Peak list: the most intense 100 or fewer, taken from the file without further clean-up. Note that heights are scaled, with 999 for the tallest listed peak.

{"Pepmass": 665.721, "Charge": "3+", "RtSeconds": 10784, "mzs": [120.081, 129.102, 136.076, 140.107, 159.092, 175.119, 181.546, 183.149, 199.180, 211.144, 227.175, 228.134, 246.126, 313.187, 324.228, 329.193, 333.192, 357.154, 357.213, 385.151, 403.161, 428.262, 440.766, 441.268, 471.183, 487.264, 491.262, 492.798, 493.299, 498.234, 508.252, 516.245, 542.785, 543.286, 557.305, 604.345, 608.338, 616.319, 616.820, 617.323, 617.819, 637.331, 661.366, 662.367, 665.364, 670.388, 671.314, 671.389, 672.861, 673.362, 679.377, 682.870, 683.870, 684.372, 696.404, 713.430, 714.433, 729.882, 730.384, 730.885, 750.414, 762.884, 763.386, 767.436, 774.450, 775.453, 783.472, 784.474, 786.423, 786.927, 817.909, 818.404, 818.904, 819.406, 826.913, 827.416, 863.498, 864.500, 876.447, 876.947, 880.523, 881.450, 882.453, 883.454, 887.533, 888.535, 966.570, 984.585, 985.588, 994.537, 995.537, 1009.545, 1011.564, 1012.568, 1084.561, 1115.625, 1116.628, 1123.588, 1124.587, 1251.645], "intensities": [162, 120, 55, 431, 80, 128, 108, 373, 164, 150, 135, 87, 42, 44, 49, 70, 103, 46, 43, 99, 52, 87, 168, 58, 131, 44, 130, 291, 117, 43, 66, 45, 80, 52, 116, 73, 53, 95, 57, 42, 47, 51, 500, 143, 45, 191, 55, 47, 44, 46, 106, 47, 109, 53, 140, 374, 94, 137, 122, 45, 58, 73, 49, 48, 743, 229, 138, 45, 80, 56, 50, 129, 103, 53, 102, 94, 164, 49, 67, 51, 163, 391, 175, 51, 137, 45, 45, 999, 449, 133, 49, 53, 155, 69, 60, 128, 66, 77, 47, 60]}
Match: LLLNNGAK(prop)MPILGLGTWK
Match confidence: strong, 90%
Close rivals: none
Calculated mass: 1994.1387 Da
Intensity explained: 54%
Bond coverage: 10 of 17
Protein: Aldo-keto reductase family 1 member B1 (AKR1B1, P15121)
Taxon: Homo sapiens
Neutral mass: 1994.141 Da
Residues the ladder does not order: L3-A7, G15-T16, W17-K18
Fragment assignments:
m/z 129.10: y1-18
m/z 159.09: Imm-W
m/z 183.15: internal PI-28
m/z 199.18: a2
m/z 211.14: internal PI
m/z 227.18: b2
m/z 228.13: internal LN
m/z 313.19: internal GAK(prop)
m/z 324.23: internal PIL
m/z 333.19: y2
m/z 357.15: internal NNGA
m/z 440.77: b8^2
m/z 441.27: b8^2 M+1
m/z 491.26: y4
m/z 492.80: y9^2
m/z 493.30: y9^2 M+1
m/z 604.35: y5
m/z 608.34: b6-17
m/z 661.37: y6
m/z 662.37: y6 M+1
m/z 679.38: b7-17
m/z 696.40: b7
m/z 774.45: y7
m/z 775.45: y7 M+1
m/z 863.50: b8-17
m/z 864.50: b8-17 M+1
m/z 880.52: b8
m/z 887.53: y8
m/z 888.54: y8 M+1
m/z 966.57: y9-18
m/z 984.59: y9
m/z 985.59: y9 M+1
m/z 994.54: b9-17
m/z 995.54: b9-17 M+1
m/z 1011.56: b9
m/z 1012.57: b9 M+1
m/z 1115.63: y10
m/z 1116.63: y10 M+1

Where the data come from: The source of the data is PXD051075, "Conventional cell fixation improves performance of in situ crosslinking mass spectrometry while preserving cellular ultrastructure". The study covers Escherichia coli and Homo sapiens. The protease here was trypsin. The peptide ions were fragmented by HCD; the mass spectrometer was Orbitrap Eclipse.